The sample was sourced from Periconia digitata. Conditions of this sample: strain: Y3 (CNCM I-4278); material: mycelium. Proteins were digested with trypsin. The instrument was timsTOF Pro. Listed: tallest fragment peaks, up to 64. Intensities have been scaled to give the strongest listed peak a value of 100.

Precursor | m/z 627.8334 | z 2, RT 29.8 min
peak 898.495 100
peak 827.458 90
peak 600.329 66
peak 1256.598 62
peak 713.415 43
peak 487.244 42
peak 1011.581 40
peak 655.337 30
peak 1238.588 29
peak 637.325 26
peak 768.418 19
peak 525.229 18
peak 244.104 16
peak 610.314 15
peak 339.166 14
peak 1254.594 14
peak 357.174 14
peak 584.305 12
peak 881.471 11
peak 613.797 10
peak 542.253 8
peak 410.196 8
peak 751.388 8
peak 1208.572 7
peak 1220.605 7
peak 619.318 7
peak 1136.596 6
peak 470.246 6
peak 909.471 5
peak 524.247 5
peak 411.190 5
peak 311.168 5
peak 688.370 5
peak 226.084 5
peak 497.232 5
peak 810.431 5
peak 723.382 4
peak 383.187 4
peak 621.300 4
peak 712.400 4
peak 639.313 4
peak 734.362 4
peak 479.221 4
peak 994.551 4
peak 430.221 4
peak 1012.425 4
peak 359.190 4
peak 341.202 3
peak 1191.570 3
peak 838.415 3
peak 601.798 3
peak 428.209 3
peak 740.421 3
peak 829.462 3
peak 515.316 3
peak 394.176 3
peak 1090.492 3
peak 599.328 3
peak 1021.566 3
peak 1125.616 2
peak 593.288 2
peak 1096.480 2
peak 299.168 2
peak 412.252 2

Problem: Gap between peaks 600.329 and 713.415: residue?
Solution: The gap equals 113.086 and corresponds to leucine or isoleucine (L/I), which has a residue mass of 113.084.

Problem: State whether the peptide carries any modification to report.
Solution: No, nothing to report.

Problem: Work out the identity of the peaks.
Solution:
- y3, 359.19
- y4, 430.22
- y5, 487.24
- y6, 600.33
- y7, 713.42
- y8, 827.46
- y9, 898.50
- y10, 1011.58
- y11, 1125.62
- b3, 357.17
- b4, 428.21
- b5, 542.25
- b6, 655.34
- b7, 768.42
- y8-NH3, 810.43
- y9-NH3, 881.47
- y10-NH3, 994.55
- b2-H2O, 226.08
- b3-H2O, 339.17
- b4-H2O, 410.20
- b4-NH3, 411.19
- b5-H2O, 524.25
- b5-NH3, 525.23
- b6-H2O, 637.33
- b7-NH3, 751.39
- a7, 740.42
- precursor-NH3²⁺, 619.32
- int(NLA), 299.17
- int(LANL), 412.25

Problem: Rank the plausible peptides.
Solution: ENLANLIGADPK
Chance of being right: 99%
Alternative assignments: n/a

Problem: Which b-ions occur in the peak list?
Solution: b3, b4, b5, b6 and b7.

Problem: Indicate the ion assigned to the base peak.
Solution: The peak at m/z 898.495 belongs to y9, i.e. the last 9 residues (ANLIGADPK), charge 1+.